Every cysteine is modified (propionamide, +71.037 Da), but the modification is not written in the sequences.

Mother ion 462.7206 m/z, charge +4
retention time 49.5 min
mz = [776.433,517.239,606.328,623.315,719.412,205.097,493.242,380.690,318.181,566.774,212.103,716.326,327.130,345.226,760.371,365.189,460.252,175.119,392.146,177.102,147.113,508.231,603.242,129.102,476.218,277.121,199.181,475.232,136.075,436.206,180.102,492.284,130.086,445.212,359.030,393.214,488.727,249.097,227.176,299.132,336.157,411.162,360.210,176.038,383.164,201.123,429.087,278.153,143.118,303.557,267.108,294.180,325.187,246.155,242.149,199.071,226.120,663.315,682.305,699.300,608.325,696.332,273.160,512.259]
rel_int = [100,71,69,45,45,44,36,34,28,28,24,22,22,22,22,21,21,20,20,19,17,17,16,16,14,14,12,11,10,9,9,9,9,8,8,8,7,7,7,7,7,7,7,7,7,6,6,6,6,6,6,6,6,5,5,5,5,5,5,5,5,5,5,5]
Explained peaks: 175.119 (y1+), 246.155 (y2+), 345.226 (y3+), 460.252 (y4+), 623.315 (y5+), 760.371 (y6+), 380.690 (y6++), 445.212 (y7++), 488.727 (y8++), 517.239 (y9++), 566.774 (y10++), 277.121 (b2+), 392.146 (b3+), 603.242 (b5+), 716.326 (b6+), 436.206 (y7-H2O++), 508.231 (y9-H2O++), 699.300 (b6-NH3+), 325.187 (int PNI), 327.130 (int DPN), 411.162 (int GSEH), 136.075 (imm(Y))
Matches:
- IM(+31.99)DPNIVGSEHYDVAR	90%
Calculated mass: 1846.8520 Da; Precursor error: +0.7 ppm; Bond coverage: 13 of 15; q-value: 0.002

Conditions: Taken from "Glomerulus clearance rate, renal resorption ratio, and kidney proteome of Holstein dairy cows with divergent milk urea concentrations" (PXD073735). The analysed material came from Bos taurus. The sample: strain: German Holstein; material: kidney cortex and medulla; medium: total mixed ration, 15% crude protein. Digestion enzyme: trypsin. Instrument used: Q Exactive HF.